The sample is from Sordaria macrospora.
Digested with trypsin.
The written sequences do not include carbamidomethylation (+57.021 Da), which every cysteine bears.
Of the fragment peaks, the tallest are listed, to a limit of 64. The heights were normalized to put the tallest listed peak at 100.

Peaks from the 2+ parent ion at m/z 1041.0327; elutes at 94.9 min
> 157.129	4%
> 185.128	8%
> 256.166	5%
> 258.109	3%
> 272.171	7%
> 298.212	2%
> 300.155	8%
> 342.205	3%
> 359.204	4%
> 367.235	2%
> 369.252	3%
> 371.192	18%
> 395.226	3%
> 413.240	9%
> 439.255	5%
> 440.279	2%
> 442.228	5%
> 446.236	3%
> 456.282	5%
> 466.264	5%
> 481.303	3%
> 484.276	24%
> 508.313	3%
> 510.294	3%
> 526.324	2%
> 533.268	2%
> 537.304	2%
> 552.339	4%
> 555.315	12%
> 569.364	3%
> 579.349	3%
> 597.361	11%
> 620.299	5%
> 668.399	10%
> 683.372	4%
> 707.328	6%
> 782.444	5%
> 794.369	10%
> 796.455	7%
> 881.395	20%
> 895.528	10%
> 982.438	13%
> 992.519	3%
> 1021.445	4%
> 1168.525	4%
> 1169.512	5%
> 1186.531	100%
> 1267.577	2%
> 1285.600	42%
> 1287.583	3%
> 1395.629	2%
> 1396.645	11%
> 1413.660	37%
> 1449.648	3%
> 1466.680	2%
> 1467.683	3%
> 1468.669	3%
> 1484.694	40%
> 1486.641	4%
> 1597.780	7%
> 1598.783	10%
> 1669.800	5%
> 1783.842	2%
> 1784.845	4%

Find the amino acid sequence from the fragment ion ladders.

Precursor neutral mass is 2080.051 Da (m/z 1041.0327, charge state 2+).

The y ladder begins at 19.018 (water plus a proton) and is read from the C-terminus:
y2 272.171: +253.153 = a gap that may be P + R (this step gives no order)
y3 359.204: +87.033 = S
y4 446.236: +87.032 = S
y5 533.268: +87.032 = S
y6 620.299: +87.031 = S
y7 707.328: +87.029 = S
y8 794.369: +87.041 = S
y9 881.395: +87.026 = S
y10 982.438: +101.043 = T
y12 1186.531: +204.093 = a gap that may be F + G (this step gives no order)
y13 1285.600: +99.069 = V
y14 1413.660: +128.060 = Q
y15 1484.694: +71.034 = A
y16 1597.780: +113.086 = L/I
y? 1783.842: +186.062 = a gap that may be W, or A + D, or E + G (this step gives no order)
Going from the last y ion to the whole peptide (MH+): 297.22 = a stretch that the mass alone does not identify

b series, read from the N-terminus, starting from a proton (1.007):
b2 185.128: +184.121 = a gap that may be A + L/I (this step gives no order)
b3 298.212: +113.084 = L/I
b4 413.240: +115.028 = D
b5 484.276: +71.036 = A
b6 597.361: +113.085 = L/I
b7 668.399: +71.038 = A
b8 796.455: +128.056 = Q
b9 895.528: +99.073 = V

Putting the steps together: <gap 184.121>LDALAQV<gap 204.093>TSSSSSSS<gap 253.153>. This is not a full sequence. L = Leu or Ile.

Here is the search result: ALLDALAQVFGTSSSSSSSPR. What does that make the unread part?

Gap 184.121 -> AL (184.121)
Gap 204.093 -> FG (204.090)
Gap 253.153 -> PR (253.154)
Total: 2080.044 Da calculated, 2080.051 Da from the precursor.

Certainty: 0.99
Assignments: b2 (185.128) | int(ALA) (256.166) | y2 (272.171) | b3 (298.212) | int(LDA) (300.155) | y3 (359.204) | int(DALA) (371.192) | b4-H2O (395.226) | b4 (413.240) | y4 (446.236) | a5 (456.282) | b5-H2O (466.264) | b5 (484.276) | y5 (533.268) | a6 (569.364) | b6-H2O (579.349) | b6 (597.361) | y6 (620.299) | b7 (668.399) | y7 (707.328) | y8 (794.369) | b8 (796.455) | y9 (881.395) | b9 (895.528) | y10 (982.438) | y11-H2O (1021.445) | y12-H2O (1168.525) | y12-NH3 (1169.512) | y12 (1186.531) | y13 (1285.600) | y14-NH3 (1396.645) | y14 (1413.660) | y15-H2O (1466.680) | y15-H2O+i (1467.683) | y15 (1484.694) | y16 (1597.780) | y16+i (1598.783) | y18 (1783.842)